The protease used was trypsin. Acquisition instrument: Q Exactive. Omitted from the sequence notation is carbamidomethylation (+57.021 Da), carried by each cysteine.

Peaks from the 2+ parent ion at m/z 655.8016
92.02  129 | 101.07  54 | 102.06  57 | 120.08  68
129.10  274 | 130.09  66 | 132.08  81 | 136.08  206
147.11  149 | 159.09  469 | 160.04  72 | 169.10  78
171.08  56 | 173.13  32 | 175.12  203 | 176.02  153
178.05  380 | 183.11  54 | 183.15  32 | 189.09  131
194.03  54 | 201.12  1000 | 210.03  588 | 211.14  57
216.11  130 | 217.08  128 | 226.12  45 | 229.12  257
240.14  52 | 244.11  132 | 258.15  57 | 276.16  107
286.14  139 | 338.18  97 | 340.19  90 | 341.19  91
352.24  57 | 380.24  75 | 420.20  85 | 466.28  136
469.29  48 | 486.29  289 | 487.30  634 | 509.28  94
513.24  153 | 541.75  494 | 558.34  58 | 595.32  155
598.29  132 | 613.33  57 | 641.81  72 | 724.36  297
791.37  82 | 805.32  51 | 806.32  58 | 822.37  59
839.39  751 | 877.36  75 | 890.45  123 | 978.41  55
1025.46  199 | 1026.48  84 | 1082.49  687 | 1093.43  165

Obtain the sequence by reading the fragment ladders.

The 2+ precursor at m/z 655.8016 corresponds to a neutral mass of 1309.589 Da.

y series, C-terminal end first, starting from the mass of water plus a proton (19.018):
y1 175.12: +156.10 = R
y2 338.18: +163.06 = Y
y3 466.28: +128.10 = K
y4 595.32: +129.04 = E
y5 724.36: +129.04 = E
y6 839.39: +115.03 = D
y7 1025.46: +186.07 = W
y8 1082.49: +57.03 = G
Mass difference, last y ion to MH+: 228.11 = perhaps D + L/I, or E + V, or M + P (order unknown)

From the N-terminus, the b series, with one proton (1.007) as its origin:
b2 229.12: +228.11 = perhaps D + L/I, or E + V, or M + P (order unknown)
b3 286.14: +57.02 = G

What the steps support is {228.11}GWDEEKYR; they leave the rest open.

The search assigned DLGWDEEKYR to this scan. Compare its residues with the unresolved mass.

228.11 = DL (calculated 228.111)
Its calculated mass is 1309.594 Da, and the precursor gives 1309.589.

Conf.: 99%
Fragment annotation: [(201.12, "a2"), (839.39, "y6"), (1082.49, "y8"), (541.75, "y8++"), (159.09, "immonium W"), (724.36, "y5"), (229.12, "b2"), (136.08, "immonium Y"), (175.12, "y1"), (1025.46, "y7"), (595.32, "y4"), (513.24, "y7++"), (286.14, "b3"), (466.28, "y3"), (244.11, "internal GW"), (598.29, "y9++"), (216.11, "internal GW-CO"), (338.18, "y2"), (420.20, "y6++"), (258.15, "a3"), (102.06, "immonium E")]